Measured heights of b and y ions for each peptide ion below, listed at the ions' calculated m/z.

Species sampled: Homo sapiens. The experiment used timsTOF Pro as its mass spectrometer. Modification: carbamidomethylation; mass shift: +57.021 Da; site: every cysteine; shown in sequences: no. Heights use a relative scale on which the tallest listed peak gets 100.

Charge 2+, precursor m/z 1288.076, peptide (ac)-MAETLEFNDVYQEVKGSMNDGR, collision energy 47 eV
679.283	17	y6
864.381	46	b7
864.399	54	y8
963.468	100	y9
978.424	25	b8
1092.510	36	y10

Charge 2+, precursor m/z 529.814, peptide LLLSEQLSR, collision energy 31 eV
375.235	46	y3
503.294	35	y4
632.336	32	y5
719.368	100	y6
832.452	89	y7
884.509	22	b8
945.536	32	y8

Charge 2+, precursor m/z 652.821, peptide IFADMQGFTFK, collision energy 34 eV
261.160	71	b2
395.229	68	y3
578.264	42	b5
599.319	31	y5
706.323	5	b6
727.377	18	y6
858.418	39	y7
973.445	100	y8
1044.482	73	y9
1191.550	32	y10

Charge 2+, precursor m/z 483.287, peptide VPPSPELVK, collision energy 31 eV
246.181	96	y2
359.265	57	y3
478.266	73	b5
488.308	100	y4
607.309	94	b6

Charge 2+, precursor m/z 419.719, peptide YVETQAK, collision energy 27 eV
346.208	56	y3
447.256	100	y4
493.229	66	b4
576.299	97	y5
675.367	72	y6

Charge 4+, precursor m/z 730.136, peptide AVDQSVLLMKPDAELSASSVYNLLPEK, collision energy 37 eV
373.208	61	y3
438.745	38	y7++
486.292	61	y4
600.299	29	b6
654.346	39	y12++
713.383	92	b7
713.419	67	y6
749.385	83	b14++
826.467	70	b8
876.483	100	y7
975.551	68	y8
1021.527	39	b20++
1085.602	52	b10
1149.615	62	y10
1216.623	44	b23++

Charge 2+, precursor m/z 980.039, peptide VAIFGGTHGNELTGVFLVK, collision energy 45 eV
359.265	54	y3
488.287	44	b5
506.334	44	y4
662.424	35	y6
763.471	23	y7
783.415	50	b8
1176.662	19	y11
1196.606	30	b12
1313.721	100	y12

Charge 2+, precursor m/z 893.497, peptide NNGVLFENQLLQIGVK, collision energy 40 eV
229.093	56	b2
286.115	29	b3
303.203	51	y3
385.183	50	b4
416.287	44	y4
498.267	100	b5
544.345	24	y5
645.336	45	b6
657.429	32	y6
774.378	20	b7
888.421	19	b8
1012.615	22	y9
1016.480	57	b9
1129.564	9	b10
1141.658	33	y10
1242.648	34	b11
1401.810	18	y12

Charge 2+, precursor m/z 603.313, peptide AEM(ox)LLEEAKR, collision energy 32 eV
461.206	59	b4
503.294	74	y4
574.291	100	b5
632.336	53	y5
703.333	32	b6
745.420	59	y6
832.376	72	b7
858.504	83	y7
1031.508	34	b9

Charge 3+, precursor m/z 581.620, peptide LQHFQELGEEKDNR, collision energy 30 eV
289.162	72	y2
379.209	49	b3
404.189	90	y3
424.199	100	y7++
480.741	77	y8++
532.284	65	y4
609.291	78	y10++
654.336	44	b5
661.326	63	y5
682.826	72	y11++
727.849	53	b12++
751.355	65	y12++
783.378	34	b6
790.369	56	y6
847.390	71	y7
896.462	29	b7
960.474	42	y8
1089.517	61	y9
1217.576	55	y10

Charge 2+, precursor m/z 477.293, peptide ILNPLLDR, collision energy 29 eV
227.175	27	b2
403.230	42	y3
438.271	17	b4
516.314	25	y4
551.355	22	b5
613.367	39	y5
727.410	100	y6
840.494	25	y7

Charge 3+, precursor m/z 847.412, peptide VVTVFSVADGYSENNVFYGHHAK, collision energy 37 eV
300.192	46	b3
355.209	38	y3
399.260	38	b4
492.268	18	y4
546.329	39	b5
549.289	38	y5
593.791	33	y10++
658.313	56	y11++
701.829	5	y12++
712.353	100	y6
732.429	10	b7
783.360	52	y13++
811.871	41	y14++
859.421	71	y7
869.384	46	y15++
904.903	40	y16++
918.493	31	b9
954.437	33	y17++
958.489	3	y8
997.953	55	y18++
1071.487	45	y19++
1072.532	10	y9
1121.022	33	y20++
1171.545	54	y21++
1186.575	26	y10
1315.618	23	y11
1402.650	24	y12